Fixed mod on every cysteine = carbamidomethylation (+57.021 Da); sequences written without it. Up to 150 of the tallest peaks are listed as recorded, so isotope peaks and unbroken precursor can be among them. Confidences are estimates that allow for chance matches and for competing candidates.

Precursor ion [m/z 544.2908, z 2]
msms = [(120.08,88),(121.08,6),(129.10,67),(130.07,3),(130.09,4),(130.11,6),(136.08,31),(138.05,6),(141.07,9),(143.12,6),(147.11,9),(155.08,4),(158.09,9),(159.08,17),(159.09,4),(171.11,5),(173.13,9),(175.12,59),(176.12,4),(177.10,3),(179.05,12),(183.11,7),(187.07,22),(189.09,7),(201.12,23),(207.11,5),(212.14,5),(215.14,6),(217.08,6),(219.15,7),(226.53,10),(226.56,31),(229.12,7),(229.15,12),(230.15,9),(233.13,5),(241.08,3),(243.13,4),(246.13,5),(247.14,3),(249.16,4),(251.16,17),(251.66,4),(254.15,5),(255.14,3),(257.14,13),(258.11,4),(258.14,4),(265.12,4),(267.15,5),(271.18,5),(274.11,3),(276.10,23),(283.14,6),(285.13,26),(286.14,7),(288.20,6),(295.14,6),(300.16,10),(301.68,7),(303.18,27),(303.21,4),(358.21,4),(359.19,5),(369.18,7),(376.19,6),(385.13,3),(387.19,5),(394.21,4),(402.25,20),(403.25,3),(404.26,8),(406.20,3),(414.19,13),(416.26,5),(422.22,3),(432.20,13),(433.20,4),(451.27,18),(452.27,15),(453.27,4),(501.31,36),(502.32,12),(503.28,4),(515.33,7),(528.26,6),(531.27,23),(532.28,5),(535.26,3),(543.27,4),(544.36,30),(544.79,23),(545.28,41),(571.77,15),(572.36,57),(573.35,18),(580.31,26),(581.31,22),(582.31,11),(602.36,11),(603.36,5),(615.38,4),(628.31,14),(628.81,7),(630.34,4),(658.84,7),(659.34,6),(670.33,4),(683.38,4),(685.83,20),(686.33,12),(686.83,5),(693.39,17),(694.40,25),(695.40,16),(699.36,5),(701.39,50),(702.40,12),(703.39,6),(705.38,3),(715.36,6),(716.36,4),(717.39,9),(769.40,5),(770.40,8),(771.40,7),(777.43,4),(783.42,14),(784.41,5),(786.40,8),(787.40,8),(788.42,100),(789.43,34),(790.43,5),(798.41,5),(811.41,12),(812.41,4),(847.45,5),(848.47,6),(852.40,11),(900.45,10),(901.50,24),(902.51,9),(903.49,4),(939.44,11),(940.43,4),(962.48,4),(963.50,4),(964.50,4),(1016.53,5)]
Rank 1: ADLSEGLVGAR
Confidence in the match: secure
Elemental formula: C45H78N14O17; Precursor mass error: +0.1 ppm; Intensity explained: 29%; Bonds covered: 9 of 10; Organism: Fervidobacterium pennivorans; Neutral mass: 1086.567 Da
Labelled peaks:
  158.09 y1-NH3
  159.08 a2
  175.12 y1
  176.12 y1 13C
  187.07 b2
  300.16 b3
  303.18 y3
  359.19 a4
  369.18 b4-H2O
  387.19 b4
  402.25 y4
  403.25 y4 13C
  515.33 y5
  572.36 y6
  573.35 y6 13C
  683.38 y7-H2O
  701.39 y7
  702.40 y7 13C
  788.42 y8
  789.43 y8 13C
  790.43 y8 13C2
  901.50 y9
  902.51 y9 13C
  1016.53 y10

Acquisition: The origin of the sample is Fervidobacterium pennivorans DSM 9078. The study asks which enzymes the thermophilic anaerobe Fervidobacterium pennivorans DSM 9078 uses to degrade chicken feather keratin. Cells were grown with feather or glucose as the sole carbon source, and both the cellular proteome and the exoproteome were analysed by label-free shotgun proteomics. Experimental condition: strain: DSM 9078; genome: CP003260. Peptides were produced with trypsin as the protease. Note that the instrument was Orbitrap Exploris 480.